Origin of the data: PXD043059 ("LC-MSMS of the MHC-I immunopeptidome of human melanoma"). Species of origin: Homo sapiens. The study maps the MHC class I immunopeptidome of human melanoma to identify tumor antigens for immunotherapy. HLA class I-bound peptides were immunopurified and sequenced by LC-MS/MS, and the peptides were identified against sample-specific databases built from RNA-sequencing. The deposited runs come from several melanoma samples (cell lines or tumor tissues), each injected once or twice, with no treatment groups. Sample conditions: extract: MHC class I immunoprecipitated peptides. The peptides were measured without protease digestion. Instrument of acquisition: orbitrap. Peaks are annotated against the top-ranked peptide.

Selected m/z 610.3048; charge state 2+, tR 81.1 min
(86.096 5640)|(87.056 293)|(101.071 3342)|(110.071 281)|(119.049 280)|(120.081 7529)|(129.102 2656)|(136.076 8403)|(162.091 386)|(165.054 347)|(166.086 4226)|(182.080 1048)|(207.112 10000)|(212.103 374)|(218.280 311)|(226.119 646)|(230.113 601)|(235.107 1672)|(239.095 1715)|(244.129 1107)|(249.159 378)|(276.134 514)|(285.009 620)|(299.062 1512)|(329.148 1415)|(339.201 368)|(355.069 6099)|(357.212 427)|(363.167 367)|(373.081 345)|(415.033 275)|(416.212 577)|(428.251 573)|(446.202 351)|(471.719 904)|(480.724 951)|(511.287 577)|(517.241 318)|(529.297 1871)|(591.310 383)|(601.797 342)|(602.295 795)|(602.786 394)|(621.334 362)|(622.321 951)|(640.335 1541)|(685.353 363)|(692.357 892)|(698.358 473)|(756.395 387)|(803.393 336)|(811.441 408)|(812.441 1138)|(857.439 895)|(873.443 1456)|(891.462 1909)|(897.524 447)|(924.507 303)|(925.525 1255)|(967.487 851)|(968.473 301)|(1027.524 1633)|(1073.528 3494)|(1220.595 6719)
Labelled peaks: 166.086: y1 +F; 329.148: y2 +Y; 685.353: y5 +DKL; 756.395: y6 +A; 857.439: y7 +T; 235.107: b2 +SF; 363.167: b3 +Q; 891.462: b8; 967.487: y8-H2O; 968.473: y8-NH3; 446.202: b4-H2O; 517.241: b5-H2O; 873.443: b8-H2O; 207.112: a2; 601.797: p-NH3++; 212.103: int. QT-H2O; 230.113: int. QT; 244.129: int. DK; 276.134: int. FQ; 357.212: int. DKL; 416.212: int. TADK; 428.251: int. ADKL; 86.096: Imm-L/I; 101.071: Imm-Q; 120.081: Imm-F; 136.076: Imm-Y
Top candidate: SFQTADKLYF (confident)
Intensity explained: 55%
Backbone bonds with an ion: 6 of 9
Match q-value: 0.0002
From protein: Serine/threonine-protein kinase Sgk1 (SGK1, O00141)
Location: 165-174
Order not shown by the fragments: S1-F2, D6-L8